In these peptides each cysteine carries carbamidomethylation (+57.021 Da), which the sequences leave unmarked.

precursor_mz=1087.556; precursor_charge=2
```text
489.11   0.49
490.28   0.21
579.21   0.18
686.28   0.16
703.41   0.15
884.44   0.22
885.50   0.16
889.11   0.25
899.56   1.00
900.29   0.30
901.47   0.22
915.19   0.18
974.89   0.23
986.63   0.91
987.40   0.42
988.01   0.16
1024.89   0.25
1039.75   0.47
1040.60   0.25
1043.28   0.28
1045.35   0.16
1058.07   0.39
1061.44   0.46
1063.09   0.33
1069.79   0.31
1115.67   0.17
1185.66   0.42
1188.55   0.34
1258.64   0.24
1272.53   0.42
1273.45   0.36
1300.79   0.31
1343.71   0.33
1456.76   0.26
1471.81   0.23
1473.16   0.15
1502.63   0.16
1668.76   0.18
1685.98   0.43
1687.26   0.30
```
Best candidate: QTLSTTAQASAQSPEAIGEQR
Match confidence: fairly confident
Other contenders: -
Modified residues: none; Matched intensity: 49%; Bond coverage: 7 of 20; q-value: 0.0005; Stretches of unproven order: Q1-A7, A11-Q12, P14-I17, G18-R21
Marked peaks:
y4+	489.11
y4+ isotope	490.28
b7-NH3+	686.28
b7+	703.41
b9-H2O+	884.44
y8+	899.56
y9+	986.63
y11+	1185.66
b12+	1188.55
b13-NH3+	1258.64
y12+	1272.53
y12+ isotope	1273.45
y13+	1343.71
y14+	1471.81
b17-NH3+	1668.76
b17+	1685.98

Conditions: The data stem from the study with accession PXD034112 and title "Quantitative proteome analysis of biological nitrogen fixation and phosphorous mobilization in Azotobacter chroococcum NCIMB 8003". Cells washed in phosphate buffer, sonicated, proteins precipitated with 2D Clean-Up kit, resuspended in urea buffer; label-free LC-MS/MS on Orbitrap Fusion. Conditions of this sample: organism: Azotobacter chroococcum; strain: NCIMB 8003; material: cells. Protein digestion was performed with trypsin. MS2 spectra: CID, acquired on Orbitrap Fusion. Fragment m/z values are accurate only to about 0.5.